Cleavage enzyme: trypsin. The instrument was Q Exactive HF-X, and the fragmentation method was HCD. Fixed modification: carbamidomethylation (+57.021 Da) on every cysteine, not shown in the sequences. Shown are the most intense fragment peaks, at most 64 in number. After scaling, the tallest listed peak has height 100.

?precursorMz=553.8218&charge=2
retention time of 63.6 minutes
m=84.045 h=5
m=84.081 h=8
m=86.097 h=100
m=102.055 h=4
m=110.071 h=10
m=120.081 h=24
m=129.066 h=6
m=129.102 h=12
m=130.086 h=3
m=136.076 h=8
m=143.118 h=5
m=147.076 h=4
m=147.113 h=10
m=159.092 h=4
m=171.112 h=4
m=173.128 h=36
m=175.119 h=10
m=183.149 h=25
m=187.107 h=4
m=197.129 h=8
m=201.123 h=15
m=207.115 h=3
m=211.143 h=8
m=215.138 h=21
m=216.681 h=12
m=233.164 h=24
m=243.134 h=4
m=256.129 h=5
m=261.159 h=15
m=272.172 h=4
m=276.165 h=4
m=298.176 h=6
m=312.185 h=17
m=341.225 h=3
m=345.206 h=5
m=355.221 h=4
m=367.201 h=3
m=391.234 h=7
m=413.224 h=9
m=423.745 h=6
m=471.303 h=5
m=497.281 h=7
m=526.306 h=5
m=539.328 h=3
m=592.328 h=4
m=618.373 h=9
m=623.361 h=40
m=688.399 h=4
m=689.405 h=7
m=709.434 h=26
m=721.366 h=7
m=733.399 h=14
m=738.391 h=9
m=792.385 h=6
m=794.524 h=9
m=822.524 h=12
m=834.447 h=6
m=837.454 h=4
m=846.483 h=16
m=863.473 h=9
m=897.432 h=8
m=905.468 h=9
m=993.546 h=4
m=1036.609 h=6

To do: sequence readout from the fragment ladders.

Given a precursor m/z of 553.8218 and a charge of 2+, the neutral mass equals 1105.629 Da.

With water plus a proton (19.018) as the starting point, the y ladder from the C-terminus reads:
y1 175.119: +156.101 = R
y2 272.172: +97.053 = P
y4 471.303: +199.131 = tentatively A + K, order unknown
y5 618.373: +147.070 = F
y6 733.399: +115.026 = D
y7 846.483: +113.084 = L/I
y8 993.546: +147.063 = F
Step from the final y ion to the whole peptide (MH+): 113.09 = L/I

These singly charged ions give only part of the sequence: LFLDF(199.131 Da)PR. L stands for leucine or isoleucine, which have the same mass.

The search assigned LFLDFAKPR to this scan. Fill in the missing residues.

199.131 = AK (calculated 199.132)
The whole peptide comes to 1105.628 Da, against 1105.629 measured.

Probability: 99%
Ion assignments: 84.08 (K-NH3 immonium) | 86.10 (L/I immonium) | 120.08 (F immonium) | 175.12 (y1) | 233.16 (a2) | 261.16 (b2) | 272.17 (y2) | 367.20 (y6²⁺) | 423.75 (y7²⁺) | 471.30 (y4) | 497.28 (y8²⁺) | 618.37 (y5) | 733.40 (y6) | 846.48 (y7) | 993.55 (y8)